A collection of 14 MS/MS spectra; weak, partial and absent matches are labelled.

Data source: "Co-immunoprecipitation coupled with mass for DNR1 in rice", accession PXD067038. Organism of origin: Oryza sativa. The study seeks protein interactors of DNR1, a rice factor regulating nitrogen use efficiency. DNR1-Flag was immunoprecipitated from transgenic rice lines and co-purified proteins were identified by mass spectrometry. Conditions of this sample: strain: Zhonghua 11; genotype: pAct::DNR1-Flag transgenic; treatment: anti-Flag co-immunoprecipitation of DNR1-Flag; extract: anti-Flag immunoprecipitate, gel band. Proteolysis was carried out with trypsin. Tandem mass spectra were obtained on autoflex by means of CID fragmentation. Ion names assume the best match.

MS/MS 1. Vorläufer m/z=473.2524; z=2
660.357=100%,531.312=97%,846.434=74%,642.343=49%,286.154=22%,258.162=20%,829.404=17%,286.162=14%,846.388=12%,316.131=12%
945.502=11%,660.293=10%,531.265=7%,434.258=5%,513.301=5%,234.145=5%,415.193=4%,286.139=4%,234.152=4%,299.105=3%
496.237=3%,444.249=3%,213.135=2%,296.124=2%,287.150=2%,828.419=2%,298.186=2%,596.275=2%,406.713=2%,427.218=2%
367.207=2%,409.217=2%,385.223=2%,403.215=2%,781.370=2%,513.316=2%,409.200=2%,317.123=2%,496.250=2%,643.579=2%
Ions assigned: 234.145 is y2; 258.162 is a2; 286.154 is b2; 316.131 is WE internal; 415.193 is b3; 427.218 is EPSI internal; 434.258 is y4; 513.301 is y5-H2O; 531.312 is y5; 642.343 is y6-H2O; 660.357 is y6; 828.419 is y7-H2O; 829.404 is y7-NH3; 846.434 is y7; 945.502 is p
Peptide: VWEPSISK
Certainty: 99%
Lower-ranked matches: n/a
PTMs: none | Matched intensity: 83% | Protein match: Os01g0178000 protein (P0509B06.2-1, A2ZPW5)

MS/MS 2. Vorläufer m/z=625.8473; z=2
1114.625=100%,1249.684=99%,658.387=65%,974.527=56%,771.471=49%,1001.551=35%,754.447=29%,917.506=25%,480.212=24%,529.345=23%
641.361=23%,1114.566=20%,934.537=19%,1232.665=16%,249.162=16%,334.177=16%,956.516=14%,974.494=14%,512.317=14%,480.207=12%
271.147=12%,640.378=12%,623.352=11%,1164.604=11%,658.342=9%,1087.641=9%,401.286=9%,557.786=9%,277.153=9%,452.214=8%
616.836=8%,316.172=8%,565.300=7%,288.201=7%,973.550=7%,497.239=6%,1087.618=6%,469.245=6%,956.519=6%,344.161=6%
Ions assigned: none
Peptide: none found

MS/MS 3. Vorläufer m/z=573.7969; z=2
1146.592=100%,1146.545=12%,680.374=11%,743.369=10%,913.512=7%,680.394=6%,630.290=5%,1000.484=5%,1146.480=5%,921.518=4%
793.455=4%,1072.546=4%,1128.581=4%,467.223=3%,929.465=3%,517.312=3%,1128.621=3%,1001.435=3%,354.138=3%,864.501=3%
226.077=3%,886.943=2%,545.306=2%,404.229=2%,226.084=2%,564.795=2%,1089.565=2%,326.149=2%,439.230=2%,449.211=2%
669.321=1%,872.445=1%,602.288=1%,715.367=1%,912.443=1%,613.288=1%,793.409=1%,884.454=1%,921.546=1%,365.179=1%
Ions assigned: 226.084 is b3; 354.138 is b5; 404.229 is y3; 439.230 is a6; 449.211 is b6-H2O; 467.223 is b6; 517.312 is y4; 564.795 is p-H2O(2+); 602.288 is a7; 630.290 is b7; 680.374 is y5; 743.369 is b8; 793.455 is y6; 864.501 is y7; 921.518 is y8; 929.465 is b9; 1000.484 is b10; 1072.546 is y10-NH3; 1089.565 is y10; 1146.592 is p
Peptide: GGE[Dehydrated]GAIYLWAK
Certainty: 85%
Lower-ranked matches: n/a
PTMs: dehydration on E3 | Matched intensity: 74%

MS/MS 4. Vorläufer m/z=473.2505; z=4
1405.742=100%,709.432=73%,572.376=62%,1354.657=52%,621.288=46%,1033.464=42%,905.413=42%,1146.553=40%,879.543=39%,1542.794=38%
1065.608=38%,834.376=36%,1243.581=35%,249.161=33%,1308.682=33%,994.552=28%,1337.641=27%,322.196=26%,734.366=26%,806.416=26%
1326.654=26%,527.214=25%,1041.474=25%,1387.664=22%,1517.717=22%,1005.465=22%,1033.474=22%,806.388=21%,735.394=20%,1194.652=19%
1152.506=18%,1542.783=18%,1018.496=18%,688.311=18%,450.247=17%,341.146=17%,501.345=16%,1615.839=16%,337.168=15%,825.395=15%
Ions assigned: 249.161 is a2; 341.146 is PNE internal; 450.247 is LHAQ internal; 501.345 is y4; 572.376 is y5; 709.432 is y6; 825.395 is b7; 879.543 is y8; 994.552 is y9; 1065.608 is y10; 1194.652 is y11; 1308.682 is y12; 1405.742 is y13; 1517.717 is b14; 1542.794 is y14
Peptide: YIAHPNEADGLHAQLLK
Certainty: 99%
Lower-ranked matches: n/a
PTMs: none | Matched intensity: 44%

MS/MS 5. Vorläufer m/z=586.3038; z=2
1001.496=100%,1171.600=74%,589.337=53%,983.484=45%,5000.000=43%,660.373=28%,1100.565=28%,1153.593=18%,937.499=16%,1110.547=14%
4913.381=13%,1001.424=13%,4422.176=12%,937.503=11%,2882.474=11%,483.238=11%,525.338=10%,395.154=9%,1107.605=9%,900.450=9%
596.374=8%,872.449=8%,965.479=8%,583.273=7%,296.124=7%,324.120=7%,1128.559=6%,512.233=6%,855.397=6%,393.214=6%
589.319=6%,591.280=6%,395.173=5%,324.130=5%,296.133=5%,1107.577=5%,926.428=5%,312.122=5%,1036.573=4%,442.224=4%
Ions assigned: 393.214 is y3; 512.233 is b5; 525.338 is y5-CH4SO; 583.273 is b6; 589.337 is y5; 596.374 is y6-CH4SO; 660.373 is y6; 872.449 is y8; 926.428 is b9; 937.499 is y9-CH4SO; 983.484 is y9-H2O; 1001.496 is y9; 1036.573 is y10-CH4SO; 1100.565 is y10; 1171.600 is p
Peptide: AVET[Dehydrated]EAPVM[Oxidation]VK
Certainty: 50%
Lower-ranked matches: AVETE[Dehydrated]APVM[Oxidation]VK (confidence 30%); AVE[Dehydrated]TEAPVM[Oxidation]VK (confidence 5%)
The fragments leave the site open.
Protein match: Os01g0178000 protein (P0509B06.2-1, A2ZPW5)

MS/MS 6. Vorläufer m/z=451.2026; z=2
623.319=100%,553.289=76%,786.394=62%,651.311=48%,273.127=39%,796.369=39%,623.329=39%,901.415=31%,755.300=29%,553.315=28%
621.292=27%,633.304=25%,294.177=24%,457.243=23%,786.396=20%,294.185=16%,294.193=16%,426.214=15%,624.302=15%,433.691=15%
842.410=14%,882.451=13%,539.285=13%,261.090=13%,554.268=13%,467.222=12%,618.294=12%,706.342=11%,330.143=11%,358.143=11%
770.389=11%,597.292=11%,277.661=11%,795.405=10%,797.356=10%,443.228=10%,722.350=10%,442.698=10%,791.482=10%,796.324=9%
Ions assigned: 261.090 is b2-H2O; 294.185 is y2; 330.143 is YS[Dehydrated]P internal; 442.698 is p-NH3(2+); 457.243 is y3; 623.319 is y5; 755.300 is b6; 786.394 is y6
Peptide: DYS[Dehydrated]PYFK
Certainty: 55%
Lower-ranked matches: D[Dehydrated]YSPYFK (confidence 30%)
The fragments leave the site open.

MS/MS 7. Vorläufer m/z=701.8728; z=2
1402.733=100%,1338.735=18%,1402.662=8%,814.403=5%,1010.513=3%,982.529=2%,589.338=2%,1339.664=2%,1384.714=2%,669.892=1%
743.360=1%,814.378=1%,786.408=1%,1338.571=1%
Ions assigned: 589.338 is y5; 743.360 is b6; 786.408 is a7; 814.403 is b7; 982.529 is a9; 1010.513 is b9; 1402.733 is p
Peptide: [Carbamidomethyl]-RAVETEAPVM[Oxidation]VK
Certainty: 15%
Lower-ranked matches: RAVETE[Carbamidomethyl]APVM[Oxidation]VK (confidence 10%); RAVE[Carbamidomethyl]TEAPVM[Oxidation]VK (confidence 10%)
The fragments leave the site open.

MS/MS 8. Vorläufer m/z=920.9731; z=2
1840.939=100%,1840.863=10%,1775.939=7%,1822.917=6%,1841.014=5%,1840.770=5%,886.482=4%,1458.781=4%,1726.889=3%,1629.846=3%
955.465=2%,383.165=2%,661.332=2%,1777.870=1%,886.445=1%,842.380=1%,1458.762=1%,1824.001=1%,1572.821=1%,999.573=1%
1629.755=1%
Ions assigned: 383.165 is b4; 661.332 is y5; 842.380 is b9; 886.482 is y7; 955.465 is b10; 999.573 is y8; 1458.781 is y13; 1572.821 is y14; 1629.846 is y15; 1726.889 is y16; 1840.939 is p
Peptide: NPGNPSGAFIPKPM[Oxidation]LER
Certainty: 90%
Lower-ranked matches: n/a
PTMs: oxidation on M14 | Matched intensity: 76% | Protein match: Os01g0178000 protein (P0509B06.2-1, A2ZPW5)

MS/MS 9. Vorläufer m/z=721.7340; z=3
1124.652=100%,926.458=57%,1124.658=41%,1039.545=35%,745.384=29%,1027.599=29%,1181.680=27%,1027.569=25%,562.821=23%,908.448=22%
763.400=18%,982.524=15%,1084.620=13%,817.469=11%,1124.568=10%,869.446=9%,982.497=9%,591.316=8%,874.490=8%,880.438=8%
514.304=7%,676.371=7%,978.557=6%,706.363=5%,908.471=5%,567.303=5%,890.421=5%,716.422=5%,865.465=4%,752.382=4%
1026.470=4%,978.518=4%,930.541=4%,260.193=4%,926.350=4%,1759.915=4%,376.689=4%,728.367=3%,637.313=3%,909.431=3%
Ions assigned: 260.193 is y2; 514.304 is y9(2+); 562.821 is y10(2+); 676.371 is b5; 716.422 is y6; 745.384 is b6-H2O; 763.400 is b6; 817.469 is y7; 908.448 is b7-H2O; 909.431 is b7-NH3; 926.458 is b7; 930.541 is y8; 1027.599 is y9; 1039.545 is b8; 1124.658 is y10
Peptide: [Carbamidomethyl]-KFETLSYLPPLTVEDLLK
Certainty: 45%
Lower-ranked matches: K[Carbamidomethyl]FETLSYLPPLTVEDLLK (confidence 15%); KFE[Carbamidomethyl]TLSYLPPLTVEDLLK (confidence 10%)
The fragments leave the site open.

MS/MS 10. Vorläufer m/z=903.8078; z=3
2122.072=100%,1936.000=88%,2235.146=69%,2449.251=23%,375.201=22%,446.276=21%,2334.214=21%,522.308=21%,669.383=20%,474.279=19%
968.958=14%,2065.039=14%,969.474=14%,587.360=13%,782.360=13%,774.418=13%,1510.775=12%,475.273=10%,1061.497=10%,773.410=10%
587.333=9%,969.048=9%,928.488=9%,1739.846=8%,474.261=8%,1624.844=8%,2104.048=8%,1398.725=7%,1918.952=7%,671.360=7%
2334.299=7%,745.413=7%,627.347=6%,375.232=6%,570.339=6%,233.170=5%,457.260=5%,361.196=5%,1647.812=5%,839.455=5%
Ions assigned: 375.201 is b3; 446.276 is a4; 474.279 is b4; 522.308 is y4; 570.339 is b5-NH3; 587.360 is b5; 627.347 is b6-NH3; 669.383 is y5; 773.410 is b7; 774.418 is b7 iso1; 928.488 is y8; 1510.775 is y14; 1624.844 is y15; 1739.846 is y16; 1918.952 is y18-NH3; 1936.000 is y18; 2065.039 is y19; 2104.048 is y20-H2O; 2122.072 is y20; 2235.146 is y21; 2334.214 is y22
Peptide: IFNVLGEPVDNLGPVDTSATFPIHR at M+1
Certainty: 90%
Lower-ranked matches: n/a
PTMs: none | Matched intensity: 75%

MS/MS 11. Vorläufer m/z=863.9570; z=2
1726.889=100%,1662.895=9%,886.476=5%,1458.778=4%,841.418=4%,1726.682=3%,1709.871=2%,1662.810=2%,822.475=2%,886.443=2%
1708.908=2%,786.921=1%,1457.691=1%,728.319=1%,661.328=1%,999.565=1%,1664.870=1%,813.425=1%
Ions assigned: 661.328 is y5; 786.921 is y14(2+); 813.425 is a9; 841.418 is b9; 886.476 is y7; 999.565 is y8; 1458.778 is y13; 1726.889 is p
Peptide: PGNPSGAFIPKPM[Oxidation]LER
Certainty: 90%
Lower-ranked matches: n/a
PTMs: oxidation on M13 | Matched intensity: 82% | Protein match: Os01g0178000 protein (P0509B06.2-1, A2ZPW5)

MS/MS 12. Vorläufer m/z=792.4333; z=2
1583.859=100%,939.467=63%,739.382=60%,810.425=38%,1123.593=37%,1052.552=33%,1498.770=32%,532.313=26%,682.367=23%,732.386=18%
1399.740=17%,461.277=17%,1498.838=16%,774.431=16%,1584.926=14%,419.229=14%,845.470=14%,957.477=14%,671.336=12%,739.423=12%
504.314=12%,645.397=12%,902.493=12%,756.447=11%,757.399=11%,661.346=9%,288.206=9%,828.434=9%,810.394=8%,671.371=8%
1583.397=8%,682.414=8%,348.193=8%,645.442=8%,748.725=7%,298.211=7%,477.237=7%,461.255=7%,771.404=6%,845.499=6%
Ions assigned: 288.206 is y2; 298.211 is b3; 348.193 is ALY internal; 419.229 is ALYA internal; 461.277 is b4; 477.237 is YALE internal; 532.313 is b5; 645.397 is b6; 682.367 is y5; 739.382 is y6; 774.431 is b7; 810.425 is y7; 845.470 is b8; 902.493 is b9; 939.467 is y8; 1052.552 is y9; 1123.593 is y10; 1399.740 is y12; 1583.859 is p
Peptide: LALYALEAGPE[Dehydrated]WIR
Certainty: 85%
Lower-ranked matches: n/a
PTMs: dehydration on E11 | Matched intensity: 68%

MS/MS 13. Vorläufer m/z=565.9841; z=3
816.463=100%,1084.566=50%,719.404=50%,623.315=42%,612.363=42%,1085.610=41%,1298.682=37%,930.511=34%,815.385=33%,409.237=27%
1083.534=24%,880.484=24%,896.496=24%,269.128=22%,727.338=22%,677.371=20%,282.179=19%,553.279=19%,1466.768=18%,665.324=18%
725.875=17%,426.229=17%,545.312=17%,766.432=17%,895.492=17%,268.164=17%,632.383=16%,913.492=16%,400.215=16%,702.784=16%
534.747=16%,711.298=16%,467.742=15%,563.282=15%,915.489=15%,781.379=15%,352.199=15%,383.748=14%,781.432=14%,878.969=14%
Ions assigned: 282.179 is b3-H2O; 400.215 is y8-NH3(2+); 612.363 is b6; 632.383 is y6; 719.404 is y7; 766.432 is b8; 816.463 is y8; 880.484 is b9; 913.492 is y9-NH3; 930.511 is y9; 1084.566 is y11; 1466.768 is y15-NH3
Peptide: LVSVVNPGNPSGAFIPK
Certainty: 90%
Lower-ranked matches: n/a
PTMs: none | Matched intensity: 41% | Protein match: Os01g0178000 protein (P0509B06.2-1, A2ZPW5)

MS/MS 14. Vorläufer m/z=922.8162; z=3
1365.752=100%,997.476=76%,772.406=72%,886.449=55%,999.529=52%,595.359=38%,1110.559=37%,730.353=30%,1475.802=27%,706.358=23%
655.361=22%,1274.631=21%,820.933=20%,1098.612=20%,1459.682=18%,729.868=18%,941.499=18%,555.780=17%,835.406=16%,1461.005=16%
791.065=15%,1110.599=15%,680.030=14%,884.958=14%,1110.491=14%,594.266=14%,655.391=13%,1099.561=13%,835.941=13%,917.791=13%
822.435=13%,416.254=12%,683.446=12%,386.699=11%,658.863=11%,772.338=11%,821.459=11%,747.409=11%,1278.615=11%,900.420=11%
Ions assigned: 386.699 is y6(2+); 706.358 is b5; 747.409 is y13(2+); 772.406 is y6; 822.435 is y20(3+); 886.449 is y7; 997.476 is b7; 999.529 is y8; 1098.612 is y9; 1110.559 is b8; 1365.752 is y12; 1475.802 is y13-H2O
Peptide: [Carbamidomethyl]-FPQYLQYLYQGPIVLNPWDQVK
Certainty: 25%
Lower-ranked matches: n/a